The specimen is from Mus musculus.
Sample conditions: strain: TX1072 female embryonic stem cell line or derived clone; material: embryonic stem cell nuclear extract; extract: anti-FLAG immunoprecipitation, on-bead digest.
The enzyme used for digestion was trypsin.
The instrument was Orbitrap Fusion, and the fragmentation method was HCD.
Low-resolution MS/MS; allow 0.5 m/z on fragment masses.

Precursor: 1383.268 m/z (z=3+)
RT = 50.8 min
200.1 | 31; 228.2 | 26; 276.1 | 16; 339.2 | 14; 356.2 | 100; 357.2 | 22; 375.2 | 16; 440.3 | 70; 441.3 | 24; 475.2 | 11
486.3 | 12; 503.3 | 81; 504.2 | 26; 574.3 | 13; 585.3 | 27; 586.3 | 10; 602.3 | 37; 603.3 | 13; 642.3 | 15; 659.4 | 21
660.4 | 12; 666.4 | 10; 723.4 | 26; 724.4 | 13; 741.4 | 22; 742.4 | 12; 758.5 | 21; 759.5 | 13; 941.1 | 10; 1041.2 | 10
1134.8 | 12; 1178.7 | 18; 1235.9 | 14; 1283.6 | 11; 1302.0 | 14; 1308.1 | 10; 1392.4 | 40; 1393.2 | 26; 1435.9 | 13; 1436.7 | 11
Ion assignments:
m/z 356.2: b3
m/z 503.3: b4
m/z 440.3: y4
m/z 1392.4: y26²⁺
m/z 602.3: b5
m/z 200.1: a2
m/z 585.3: b5-NH3
m/z 723.4: y7
m/z 228.2: b2
m/z 504.2: b4+i
m/z 441.3: y4+i
m/z 357.2: b3+i
m/z 741.4: b7-NH3
m/z 758.5: b7
m/z 659.4: b6
m/z 642.3: b6-NH3 or y12²⁺
m/z 1235.9: y23²⁺ or b24²⁺
m/z 339.2: b3-NH3
m/z 603.3: b5+i
m/z 759.5: b7+i
m/z 1435.9: y27²⁺
m/z 724.4: y7+i
m/z 1134.8: y21²⁺
m/z 486.3: b4-NH3
m/z 742.4: b7-NH3+i
m/z 660.4: b6+i
m/z 1283.6: y12
m/z 586.3: b5-NH3+i
m/z 666.4: y6
Putative IDs:
  NLQFVGVNGGYESPSEDSSTAENSEHESTENEGPEPPAR, probability 0.90
Elemental formula: C171H255N49O72
Theoretical neutral mass: 4146.7799 Da
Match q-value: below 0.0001
From protein: KN motif and ankyrin repeat domain-containing protein 2 (Kank2, Q8BX02)
Protein positions: 491-529
Precursor neutral mass: 4146.782 Da
Order not fixed by the main ion series: N1-L2, N8-E12, P14-S18, S19-E27, S28-E32, P34-E35, P36-R39